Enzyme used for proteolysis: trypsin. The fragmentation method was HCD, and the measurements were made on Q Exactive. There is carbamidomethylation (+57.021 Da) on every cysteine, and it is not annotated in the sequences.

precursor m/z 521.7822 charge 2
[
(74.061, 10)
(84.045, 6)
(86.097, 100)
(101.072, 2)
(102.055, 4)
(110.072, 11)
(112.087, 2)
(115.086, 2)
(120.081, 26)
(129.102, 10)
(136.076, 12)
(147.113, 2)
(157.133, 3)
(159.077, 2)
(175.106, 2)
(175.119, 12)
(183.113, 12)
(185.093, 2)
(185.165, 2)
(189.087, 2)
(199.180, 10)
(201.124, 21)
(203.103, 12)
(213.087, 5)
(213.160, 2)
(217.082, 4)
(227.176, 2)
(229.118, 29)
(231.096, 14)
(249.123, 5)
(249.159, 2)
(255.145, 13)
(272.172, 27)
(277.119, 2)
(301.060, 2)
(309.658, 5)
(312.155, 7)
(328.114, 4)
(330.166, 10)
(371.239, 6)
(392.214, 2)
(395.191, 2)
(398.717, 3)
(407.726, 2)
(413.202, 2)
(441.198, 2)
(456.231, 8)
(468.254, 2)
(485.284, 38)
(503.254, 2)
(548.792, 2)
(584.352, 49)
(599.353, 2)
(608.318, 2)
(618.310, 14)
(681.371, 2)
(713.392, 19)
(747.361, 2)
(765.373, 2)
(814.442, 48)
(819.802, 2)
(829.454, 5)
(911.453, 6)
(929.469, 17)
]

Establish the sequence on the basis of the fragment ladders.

With a charge of 2+, the precursor at m/z 521.7822 amounts to 1041.550 Da as a neutral molecule.

With water plus a proton (19.018) as the starting point, the y ladder from the C-terminus reads:
y1 175.119: +156.101 = R
y2 272.172: +97.053 = P
y3 371.239: +99.067 = V
y4 485.284: +114.045 = N
y5 584.352: +99.068 = V
y6 713.392: +129.040 = E
y7 814.442: +101.050 = T
y8 929.469: +115.027 = D
The last y ion falls 113.09 short of MH+, which corresponds to L/I

Beginning at a proton (1.007), read the b ions from the N-terminus:
b2 229.118: +228.111 = a gap (could be D + L/I, or E + V, or M + P, in either order)
b3 330.166: +101.048 = T

The sequence assigned to this spectrum is LDTEVNVPR, and its computed mass is 1041.545 Da. Caveat: nothing in these steps tells L from I.

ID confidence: 0.99
Interpreted peaks: 175.119 y1, 272.172 y2, 371.239 y3, 485.284 y4, 584.352 y5, 713.392 y6, 814.442 y7, 407.726 y7++, 929.469 y8, 229.118 b2, 330.166 b3, 255.145 y2-NH3, 468.254 y4-NH3, 398.717 y7-H2O++, 911.453 y8-H2O, 456.231 y8-H2O++, 312.155 b3-H2O, 441.198 b4-H2O, 201.124 a2, 189.087 int DT-CO, 203.103 int TE-CO, 213.087 int TE-H2O, 217.082 int DT, 231.096 int TE, 74.061 immonium T, 84.045 immonium E-H2O, 86.097 immonium L/I, 102.055 immonium E, 112.087 immonium R-NH3